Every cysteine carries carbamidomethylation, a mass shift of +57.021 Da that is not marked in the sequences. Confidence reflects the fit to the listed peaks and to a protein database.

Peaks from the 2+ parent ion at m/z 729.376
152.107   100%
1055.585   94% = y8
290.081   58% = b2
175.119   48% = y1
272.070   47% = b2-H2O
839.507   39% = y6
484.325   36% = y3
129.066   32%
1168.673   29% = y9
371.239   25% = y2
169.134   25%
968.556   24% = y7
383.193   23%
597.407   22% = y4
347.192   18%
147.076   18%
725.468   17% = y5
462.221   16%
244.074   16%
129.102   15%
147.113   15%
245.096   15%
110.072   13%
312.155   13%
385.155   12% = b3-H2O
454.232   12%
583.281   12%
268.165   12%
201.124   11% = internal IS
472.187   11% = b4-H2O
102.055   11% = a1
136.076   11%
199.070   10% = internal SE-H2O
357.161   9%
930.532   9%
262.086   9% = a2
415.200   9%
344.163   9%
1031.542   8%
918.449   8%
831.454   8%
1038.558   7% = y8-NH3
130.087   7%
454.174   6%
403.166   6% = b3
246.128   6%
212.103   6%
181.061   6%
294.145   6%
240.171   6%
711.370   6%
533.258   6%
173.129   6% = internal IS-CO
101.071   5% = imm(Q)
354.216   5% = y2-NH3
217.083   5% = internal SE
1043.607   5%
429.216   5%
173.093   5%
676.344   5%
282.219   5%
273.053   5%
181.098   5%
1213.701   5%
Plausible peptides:
  ECISENQILK[Crotonyl]R - 99%
Modifications: crotonylation on K10 | Formula: C61H104N18O21S | Calculated mass: 1456.7344 Da | Intensity explained: 51% | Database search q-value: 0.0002 | Protein match: Anaerobic glycerol-3-phosphate dehydrogenase subunit A (glpA, P0A9C1) | Organism: Escherichia coli | Neutral mass: 1456.737 Da | Residues the ladder does not order: E1-C2

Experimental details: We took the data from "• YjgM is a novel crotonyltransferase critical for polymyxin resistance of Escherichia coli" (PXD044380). Organism: Escherichia coli. Sample details: material: whole-cell protein; genotype: wild type; extract: crotonyl-lysine peptide enrichment. The digestion used trypsin. Setup: Q Exactive, HCD.